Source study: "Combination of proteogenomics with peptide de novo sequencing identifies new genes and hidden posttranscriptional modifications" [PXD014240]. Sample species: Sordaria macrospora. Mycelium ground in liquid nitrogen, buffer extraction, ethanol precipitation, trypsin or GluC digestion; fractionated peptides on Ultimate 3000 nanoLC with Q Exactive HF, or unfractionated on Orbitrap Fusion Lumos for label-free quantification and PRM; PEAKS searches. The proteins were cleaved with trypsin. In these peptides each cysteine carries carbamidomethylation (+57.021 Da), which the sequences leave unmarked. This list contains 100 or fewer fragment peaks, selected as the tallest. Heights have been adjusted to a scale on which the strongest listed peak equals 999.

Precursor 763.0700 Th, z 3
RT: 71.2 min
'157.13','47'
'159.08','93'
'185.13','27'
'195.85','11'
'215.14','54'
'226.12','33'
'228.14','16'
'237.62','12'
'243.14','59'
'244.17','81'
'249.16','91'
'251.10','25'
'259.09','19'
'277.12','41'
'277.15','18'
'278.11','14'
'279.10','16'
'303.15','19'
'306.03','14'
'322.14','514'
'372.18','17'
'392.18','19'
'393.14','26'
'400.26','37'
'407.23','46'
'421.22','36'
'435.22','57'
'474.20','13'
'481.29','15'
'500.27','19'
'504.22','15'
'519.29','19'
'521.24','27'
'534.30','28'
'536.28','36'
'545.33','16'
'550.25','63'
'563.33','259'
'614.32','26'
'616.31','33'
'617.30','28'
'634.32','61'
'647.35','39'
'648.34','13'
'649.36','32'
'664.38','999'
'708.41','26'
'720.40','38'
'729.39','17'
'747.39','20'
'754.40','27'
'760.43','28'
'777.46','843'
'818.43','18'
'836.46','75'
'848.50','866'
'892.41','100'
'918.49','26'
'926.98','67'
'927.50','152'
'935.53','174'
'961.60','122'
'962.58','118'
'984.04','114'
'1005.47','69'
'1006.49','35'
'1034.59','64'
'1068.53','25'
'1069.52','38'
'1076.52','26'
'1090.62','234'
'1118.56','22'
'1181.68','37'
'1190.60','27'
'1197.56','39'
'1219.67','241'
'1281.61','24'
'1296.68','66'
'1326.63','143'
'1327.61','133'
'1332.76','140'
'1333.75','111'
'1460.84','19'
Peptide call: TGYIDYNKLEELAITYRPK - 99%
Modified residues: none; Formula: C105H163N25O32; Monoisotopic mass: 2286.1896 Da; Error: -0.6 ppm; Bond coverage: 16 of 18; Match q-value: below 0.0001; From protein: Serine hydroxymethyltransferase (SMACR_07643, A0A8S8ZYD5); Organism: Sordaria macrospora; Observed mass: 2286.188 Da
Ions assigned:
ion	m/z
LA-CO internal	157.13
b2	159.08
LA internal	185.13
IT internal	215.14
y2	244.17
YI-CO internal	249.16
DY-CO internal	251.10
EE internal	259.09
YI internal	277.15
YN internal	278.11
DY internal	279.10
b3	322.14
LEE internal	372.18
YID internal	392.18
DYN internal	393.14
y3	400.26
a4	407.23
TYR internal	421.22
b4	435.22
y8++	481.29
KLEE internal	500.27
DYNK internal	521.24
ITYR internal	534.30
b5	550.25
y4	563.33
y5-NH3	647.35
y5	664.38
y18+++	729.39
y6-NH3	760.43
y6	777.46
y7	848.50
y15++	926.98
y8	961.60
b9	1068.53
y9	1090.62
b10	1197.56
y10	1219.67
b11	1326.63
y11	1332.76
y12	1460.84